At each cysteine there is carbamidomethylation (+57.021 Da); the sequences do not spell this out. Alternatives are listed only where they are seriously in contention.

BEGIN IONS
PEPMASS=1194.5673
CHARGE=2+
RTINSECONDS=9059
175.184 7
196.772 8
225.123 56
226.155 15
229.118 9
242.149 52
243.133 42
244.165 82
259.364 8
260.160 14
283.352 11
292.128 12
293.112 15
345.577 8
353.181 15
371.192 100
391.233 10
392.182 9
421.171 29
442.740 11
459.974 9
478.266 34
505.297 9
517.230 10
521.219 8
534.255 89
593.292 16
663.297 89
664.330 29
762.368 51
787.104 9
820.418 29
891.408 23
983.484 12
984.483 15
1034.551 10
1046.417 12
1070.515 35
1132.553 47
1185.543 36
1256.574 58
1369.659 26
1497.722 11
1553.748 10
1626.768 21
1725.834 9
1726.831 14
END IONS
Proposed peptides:
1. [Acetyl]-SIQYEVEQLADSYGVADSFPK - confident, 99%
Mods: acetylation on the N-terminus; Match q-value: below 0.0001; Source protein: Ras-related GTP-binding protein (rragca, A0A8C4E840); Location: 2-22; Protein's organism: Dicentrarchus labrax; Measured neutral mass: 2387.120 Da; Order not shown by the fragments: S1-I2, G14-V15, P20-K21
Marked peaks:
ion	m/z
b2-H2O+	225.123
y2-H2O+	226.155
EV internal	229.118
IQ internal	242.149
b2+	243.133
y2+	244.165
QY internal	292.128
YE internal	293.112
b3-H2O+	353.181
b3+	371.192
y3+	391.233
YEV internal	392.182
QYE internal	421.171
y4+	478.266
b4-NH3+	517.230
b4+	534.255
y5+	593.292
b5+	663.297
y6+	664.330
b6+	762.368
y8+	820.418
b7+	891.408
y9+	983.484
y10+	1070.515
b9+	1132.553
y11+	1185.543
y12+	1256.574
y13+	1369.659
y14+	1497.722
y15+	1626.768
y16+	1725.834
y16+ 13C	1726.831

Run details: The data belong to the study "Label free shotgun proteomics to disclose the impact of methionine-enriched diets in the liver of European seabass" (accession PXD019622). The biological source of the sample is Dicentrarchus labrax. Conditions of this sample: material: liver; time: 85 days of feeding. The peptides come from proteins digested with trypsin. Data were collected on Q Exactive.